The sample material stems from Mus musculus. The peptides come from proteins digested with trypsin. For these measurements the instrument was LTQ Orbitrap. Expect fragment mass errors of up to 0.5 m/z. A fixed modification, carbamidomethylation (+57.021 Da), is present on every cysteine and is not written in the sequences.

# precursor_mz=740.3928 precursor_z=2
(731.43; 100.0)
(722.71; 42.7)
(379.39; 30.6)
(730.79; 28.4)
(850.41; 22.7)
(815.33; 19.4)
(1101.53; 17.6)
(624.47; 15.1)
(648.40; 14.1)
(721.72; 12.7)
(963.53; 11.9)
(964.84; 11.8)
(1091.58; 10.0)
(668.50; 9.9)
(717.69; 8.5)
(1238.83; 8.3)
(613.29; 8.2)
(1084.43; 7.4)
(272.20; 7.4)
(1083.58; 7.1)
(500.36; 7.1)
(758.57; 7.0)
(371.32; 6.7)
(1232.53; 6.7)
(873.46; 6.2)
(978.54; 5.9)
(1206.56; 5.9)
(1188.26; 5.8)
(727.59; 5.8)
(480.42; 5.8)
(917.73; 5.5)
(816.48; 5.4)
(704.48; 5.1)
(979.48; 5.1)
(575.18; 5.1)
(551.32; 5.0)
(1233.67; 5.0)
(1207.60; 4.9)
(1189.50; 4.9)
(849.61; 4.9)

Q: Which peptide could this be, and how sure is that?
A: QLFQLDSPATPEK[Label:13C(6)]
ID confidence: 0.99
Next best: nothing close

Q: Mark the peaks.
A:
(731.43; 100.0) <parent-H2O^2>
(722.71; 42.7) <none>
(379.39; 30.6) <y3>
(730.79; 28.4) <none>
(850.41; 22.7) <y8>
(815.33; 19.4) <b7-NH3>
(1101.53; 17.6) <b10>
(624.47; 15.1) <none>
(648.40; 14.1) <y6>
(721.72; 12.7) <none>
(963.53; 11.9) <y9>
(964.84; 11.8) <none>
(1091.58; 10.0) <y10>
(668.50; 9.9) <none>
(717.69; 8.5) <none>
(1238.83; 8.3) <y11>
(613.29; 8.2) <b5-NH3>
(1084.43; 7.4) <b10-NH3>
(272.20; 7.4) <none>
(1083.58; 7.1) <b10-H2O>
(500.36; 7.1) <b4-NH3>
(758.57; 7.0) <none>
(371.32; 6.7) <b3-H2O>
(1232.53; 6.7) <none>
(873.46; 6.2) <none>
(978.54; 5.9) <none>
(1206.56; 5.9) <none>
(1188.26; 5.8) <none>
(727.59; 5.8) <none>
(480.42; 5.8) <y4>
(917.73; 5.5) <none>
(816.48; 5.4) <b7-NH3 isotope>
(704.48; 5.1) <none>
(979.48; 5.1) <none>
(575.18; 5.1) <none>
(551.32; 5.0) <y5>
(1233.67; 5.0) <none>
(1207.60; 4.9) <none>
(1189.50; 4.9) <none>
(849.61; 4.9) <none>

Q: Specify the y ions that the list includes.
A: y3, y4, y5, y6, y8, y9, y10 and y11.

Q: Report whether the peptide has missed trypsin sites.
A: Missed cleavages: none.